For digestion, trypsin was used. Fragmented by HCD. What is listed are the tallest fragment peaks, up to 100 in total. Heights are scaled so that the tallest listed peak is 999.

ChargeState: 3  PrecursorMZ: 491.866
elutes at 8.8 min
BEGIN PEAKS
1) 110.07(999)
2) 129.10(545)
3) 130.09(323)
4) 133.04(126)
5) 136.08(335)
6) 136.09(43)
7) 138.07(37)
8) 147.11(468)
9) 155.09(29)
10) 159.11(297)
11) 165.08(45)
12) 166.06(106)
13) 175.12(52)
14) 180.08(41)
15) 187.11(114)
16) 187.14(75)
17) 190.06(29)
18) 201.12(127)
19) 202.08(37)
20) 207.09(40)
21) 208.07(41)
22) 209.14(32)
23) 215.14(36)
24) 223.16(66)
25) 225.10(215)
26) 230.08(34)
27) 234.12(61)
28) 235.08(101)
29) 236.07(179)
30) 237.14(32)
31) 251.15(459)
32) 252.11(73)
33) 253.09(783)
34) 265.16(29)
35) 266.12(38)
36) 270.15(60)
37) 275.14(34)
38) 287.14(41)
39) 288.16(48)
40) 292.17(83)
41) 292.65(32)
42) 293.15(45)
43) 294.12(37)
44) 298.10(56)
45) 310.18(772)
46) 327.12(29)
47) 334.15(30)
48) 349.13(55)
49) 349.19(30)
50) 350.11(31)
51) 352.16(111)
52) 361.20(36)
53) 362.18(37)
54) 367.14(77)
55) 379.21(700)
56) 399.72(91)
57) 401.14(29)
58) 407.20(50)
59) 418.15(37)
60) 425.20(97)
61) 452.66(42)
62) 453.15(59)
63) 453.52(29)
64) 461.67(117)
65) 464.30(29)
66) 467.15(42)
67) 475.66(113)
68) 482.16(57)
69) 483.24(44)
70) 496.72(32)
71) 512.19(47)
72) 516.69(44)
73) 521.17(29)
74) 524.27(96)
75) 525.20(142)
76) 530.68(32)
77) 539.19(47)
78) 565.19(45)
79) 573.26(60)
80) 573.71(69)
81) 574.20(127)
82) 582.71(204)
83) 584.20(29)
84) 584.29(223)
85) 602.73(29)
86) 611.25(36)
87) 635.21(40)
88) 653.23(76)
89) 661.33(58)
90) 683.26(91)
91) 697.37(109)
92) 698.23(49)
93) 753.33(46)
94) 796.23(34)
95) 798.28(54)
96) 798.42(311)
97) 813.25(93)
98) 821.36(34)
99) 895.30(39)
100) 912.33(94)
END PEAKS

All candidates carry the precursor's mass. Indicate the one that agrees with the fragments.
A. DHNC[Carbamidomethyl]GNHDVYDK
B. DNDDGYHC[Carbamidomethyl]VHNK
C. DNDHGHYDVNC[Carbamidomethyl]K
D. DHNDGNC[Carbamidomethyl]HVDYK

It's D: DHNDGNC[Carbamidomethyl]HVDYK. b and y ions matched in the spectrum: 11 for A, 2 for B, 5 for C and 18 for D.

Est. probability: 99%
Peak labels: {"Imm-H": 110.07, "b2": 253.09, "y2": 310.18, "y1-H2O": 129.10, "y1": 147.11, "Imm-Y": 136.08, "y1-NH3": 130.09, "a2": 225.10, "b10++": 582.71, "b9++": 525.20, "b10-NH3++": 574.20, "Imm-C(cam)": 133.04, "b8++": 475.66, "int(HVD)": 352.16, "b2-H2O": 235.08, "y3": 425.20, "y4": 524.27, "b7": 813.25, "y2-H2O": 292.17, "b3": 367.14, "b6": 653.23, "int(HN)": 252.11, "b10-H2O++": 573.71, "y5": 661.33, "b4": 482.16, "int(C[Carbamidomethyl]H)": 298.10, "b3-H2O": 349.13, "int(C[Carbamidomethyl]HVD)": 512.19, "b5": 539.19, "y2-NH3": 293.15, "b9-NH3++": 516.69, "b8-NH3++": 467.15, "b6-H2O": 635.21, "int(ND-CO)": 202.08, "y10++": 611.25, "y6": 821.36, "b7-NH3": 796.23, "int(ND)": 230.08, "int(HV-CO)": 209.14, "y8++": 496.72, "int(HV)": 237.14, "b3-NH3": 350.11, "y10-NH3++": 602.73, "y11+++": 453.52, "int(NDGN)": 401.14, "b6++": 327.12, "b5-H2O": 521.17}